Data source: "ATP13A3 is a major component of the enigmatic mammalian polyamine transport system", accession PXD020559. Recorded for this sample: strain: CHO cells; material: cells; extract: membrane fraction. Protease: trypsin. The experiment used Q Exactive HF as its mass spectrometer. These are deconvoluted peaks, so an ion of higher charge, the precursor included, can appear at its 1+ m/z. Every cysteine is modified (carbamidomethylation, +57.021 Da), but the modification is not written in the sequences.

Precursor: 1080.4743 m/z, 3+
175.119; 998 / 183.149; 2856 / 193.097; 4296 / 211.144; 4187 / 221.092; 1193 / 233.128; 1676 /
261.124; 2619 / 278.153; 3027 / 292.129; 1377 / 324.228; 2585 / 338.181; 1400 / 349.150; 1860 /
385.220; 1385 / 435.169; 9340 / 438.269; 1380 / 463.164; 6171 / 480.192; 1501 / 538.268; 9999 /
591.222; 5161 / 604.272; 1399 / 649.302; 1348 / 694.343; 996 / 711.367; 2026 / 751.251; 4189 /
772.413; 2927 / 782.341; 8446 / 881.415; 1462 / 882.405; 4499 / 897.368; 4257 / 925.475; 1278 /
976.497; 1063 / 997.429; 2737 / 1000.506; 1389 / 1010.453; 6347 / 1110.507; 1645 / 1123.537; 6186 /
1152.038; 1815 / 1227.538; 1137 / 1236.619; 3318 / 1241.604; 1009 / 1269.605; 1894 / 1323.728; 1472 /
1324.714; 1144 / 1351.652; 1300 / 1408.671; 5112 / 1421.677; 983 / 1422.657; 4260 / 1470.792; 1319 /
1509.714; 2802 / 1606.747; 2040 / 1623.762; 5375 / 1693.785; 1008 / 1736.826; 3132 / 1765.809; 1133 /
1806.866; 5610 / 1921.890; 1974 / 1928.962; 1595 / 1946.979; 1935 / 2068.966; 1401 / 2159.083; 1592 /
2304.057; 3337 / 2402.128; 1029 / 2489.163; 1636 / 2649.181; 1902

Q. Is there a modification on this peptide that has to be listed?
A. Yes - cyclisation to pyroglutamate on the N-terminus.

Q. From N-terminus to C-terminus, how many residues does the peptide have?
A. Length: 27 residues.

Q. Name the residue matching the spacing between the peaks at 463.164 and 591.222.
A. The gap comes to 128.058. The residue that fits is glutamine (Q), residue mass 128.059.

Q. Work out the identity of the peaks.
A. y2 +MK = 278.153; y4 +PY = 538.268; y7 +TNE = 882.405; y8 +D = 997.429; y9 +I = 1110.507; y12 +PSQ = 1422.657; y14 +RD = 1693.785; y15 +L = 1806.866; y16 +D = 1921.890; y17 +F = 2068.966; y19++ +SF = 1152.038; y20 +V = 2402.128; y21 +S = 2489.163; y22 +C = 2649.181; b4 = 463.164; b5 +Q = 591.222; b6 +C = 751.251; y2-NH3 = 261.124; y5-H2O = 649.302; a4 = 435.169; GYQ internal = 349.150; DLR internal = 385.220; MGYQ internal = 480.192

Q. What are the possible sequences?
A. [Gln->pyro-Glu]-QMGYQCSVSFFDLRDPSQIDTNEPYMK, 99%

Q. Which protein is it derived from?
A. Eukaryotic translation initiation factor 3 subunit I (Eif3i, A0A8C2MPX7), residues 124 to 150.

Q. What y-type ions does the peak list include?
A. y2, y4, y7, y8, y9, y12, y14, y15, y16, y17, y19, y20, y21 and y22.

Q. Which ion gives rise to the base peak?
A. The peak at m/z 538.268 is y4: the last 4 residues (PYMK), charge 1+.